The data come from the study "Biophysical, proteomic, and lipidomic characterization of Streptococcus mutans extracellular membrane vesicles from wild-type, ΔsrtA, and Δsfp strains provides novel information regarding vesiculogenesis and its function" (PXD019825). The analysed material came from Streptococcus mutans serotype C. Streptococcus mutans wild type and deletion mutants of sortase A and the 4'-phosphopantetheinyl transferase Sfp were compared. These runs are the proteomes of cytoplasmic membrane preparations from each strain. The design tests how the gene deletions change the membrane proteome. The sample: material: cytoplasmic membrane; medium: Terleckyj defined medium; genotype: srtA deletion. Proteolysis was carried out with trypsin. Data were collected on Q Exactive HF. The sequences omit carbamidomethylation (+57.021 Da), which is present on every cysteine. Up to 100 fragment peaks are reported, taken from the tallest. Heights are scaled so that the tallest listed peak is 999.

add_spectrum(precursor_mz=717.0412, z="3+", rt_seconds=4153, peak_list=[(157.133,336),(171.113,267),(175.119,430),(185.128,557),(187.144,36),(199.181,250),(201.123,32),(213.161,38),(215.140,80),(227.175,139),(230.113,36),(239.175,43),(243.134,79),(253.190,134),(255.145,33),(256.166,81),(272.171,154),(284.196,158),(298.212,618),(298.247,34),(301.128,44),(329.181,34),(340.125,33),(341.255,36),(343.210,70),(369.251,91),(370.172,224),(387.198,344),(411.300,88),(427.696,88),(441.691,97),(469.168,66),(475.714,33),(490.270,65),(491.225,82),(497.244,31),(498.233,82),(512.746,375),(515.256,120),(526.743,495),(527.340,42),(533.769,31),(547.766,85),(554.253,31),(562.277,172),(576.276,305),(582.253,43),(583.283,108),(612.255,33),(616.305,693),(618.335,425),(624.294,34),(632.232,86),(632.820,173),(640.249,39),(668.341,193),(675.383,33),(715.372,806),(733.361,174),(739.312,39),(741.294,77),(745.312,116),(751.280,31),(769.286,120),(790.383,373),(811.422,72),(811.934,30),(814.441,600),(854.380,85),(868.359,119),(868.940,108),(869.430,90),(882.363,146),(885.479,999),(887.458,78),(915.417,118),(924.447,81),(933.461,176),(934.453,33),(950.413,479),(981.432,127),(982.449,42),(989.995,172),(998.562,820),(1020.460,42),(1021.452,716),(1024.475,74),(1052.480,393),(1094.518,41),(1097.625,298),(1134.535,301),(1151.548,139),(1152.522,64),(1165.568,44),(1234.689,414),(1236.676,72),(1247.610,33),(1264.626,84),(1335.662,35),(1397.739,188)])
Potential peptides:
- GLLEDSHYHVLAVVTQPDR (prob. 0.99)
Modifications: none
Formula: C95H149N27O30
Matched intensity: 60%
Protein: Methionyl-tRNA formyltransferase (fmt, Q8DVK4)
Residues: 19-37
Taxon: Streptococcus mutans
Observed mass: 2148.102 Da
Peak identities: 157.133 -> int LA-CO; 171.113 -> b2; 175.119 -> y1; 185.128 -> int LA; 199.181 -> int LL-CO; 201.123 -> int VT; 213.161 -> int VL; 215.140 -> int LE-CO; 227.175 -> int LL; 230.113 -> int TQ; 243.134 -> int LE; 284.196 -> b3; 301.128 -> int HY; 329.181 -> int VTQ; 340.125 -> int DSH; 370.172 -> y3-NH3; 387.198 -> y3; 469.168 -> int EDSH; 497.244 -> y4-H2O; 498.233 -> y4-NH3; 515.256 -> y4; 526.743 -> b9++; 576.276 -> b10++; 616.305 -> y5; 632.820 -> b11++; 668.341 -> b12++; 715.372 -> y6; 811.422 -> y14++; 814.441 -> y7; 868.940 -> y15++; 885.479 -> y8; 915.417 -> b8; 924.447 -> y16-H2O++; 933.461 -> y16++; 989.995 -> y17++; 998.562 -> y9; 1052.480 -> b9; 1097.625 -> y10; 1151.548 -> b10; 1234.689 -> y11; 1264.626 -> b11; 1335.662 -> b12